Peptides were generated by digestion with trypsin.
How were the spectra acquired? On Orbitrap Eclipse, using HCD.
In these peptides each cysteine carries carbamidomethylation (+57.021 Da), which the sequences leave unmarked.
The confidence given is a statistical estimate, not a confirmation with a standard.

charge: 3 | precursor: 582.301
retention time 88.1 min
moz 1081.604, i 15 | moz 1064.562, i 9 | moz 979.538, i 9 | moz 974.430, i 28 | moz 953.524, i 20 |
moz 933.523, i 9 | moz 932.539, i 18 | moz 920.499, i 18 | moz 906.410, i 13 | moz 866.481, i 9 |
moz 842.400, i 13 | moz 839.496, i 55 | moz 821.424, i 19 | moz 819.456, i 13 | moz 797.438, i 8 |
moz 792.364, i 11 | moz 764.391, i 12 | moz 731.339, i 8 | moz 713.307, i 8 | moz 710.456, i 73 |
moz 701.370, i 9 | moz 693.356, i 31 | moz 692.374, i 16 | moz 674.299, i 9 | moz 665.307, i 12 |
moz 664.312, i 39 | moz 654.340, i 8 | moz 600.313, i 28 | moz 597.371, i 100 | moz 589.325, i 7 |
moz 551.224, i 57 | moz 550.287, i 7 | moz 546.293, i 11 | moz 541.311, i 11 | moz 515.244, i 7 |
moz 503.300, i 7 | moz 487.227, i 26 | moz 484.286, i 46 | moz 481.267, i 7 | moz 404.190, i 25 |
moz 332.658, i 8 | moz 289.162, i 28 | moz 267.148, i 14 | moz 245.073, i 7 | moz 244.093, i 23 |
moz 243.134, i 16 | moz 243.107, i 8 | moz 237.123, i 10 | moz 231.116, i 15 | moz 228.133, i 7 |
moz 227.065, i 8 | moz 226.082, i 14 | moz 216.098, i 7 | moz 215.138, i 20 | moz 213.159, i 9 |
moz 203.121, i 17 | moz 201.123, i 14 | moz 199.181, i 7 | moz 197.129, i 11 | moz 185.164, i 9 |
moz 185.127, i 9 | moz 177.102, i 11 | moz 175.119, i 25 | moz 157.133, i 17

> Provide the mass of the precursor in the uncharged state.
It is 1743.881 Da, since (m/z − 1.00728) × 3 gives that value.

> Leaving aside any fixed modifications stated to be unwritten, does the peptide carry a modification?
Yes, oxidation on M11.

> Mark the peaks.
y1+ = 175.119, y2+ = 289.162, y3+ = 404.190, y4+ = 551.224, y5+ = 664.312, y5++ = 332.658, y6+ = 792.364, y7+ = 906.410, b4+ = 484.286, b5+ = 597.371, b6+ = 710.456, b7+ = 839.496, b9+ = 1081.604, b9++ = 541.311, y4-CH4SO+ = 487.227, y5-CH4SO+ = 600.313, b9-NH3+ = 1064.562, b10-NH3++ = 589.325, internal LE-CO = 215.138, internal EN-CO = 216.098, internal EN-H2O = 226.082, internal NQ = 243.107, internal LE = 243.134, internal EN = 244.093

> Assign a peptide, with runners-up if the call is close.
- IRVDILENQLM(ox)DNR (near certain, 99%)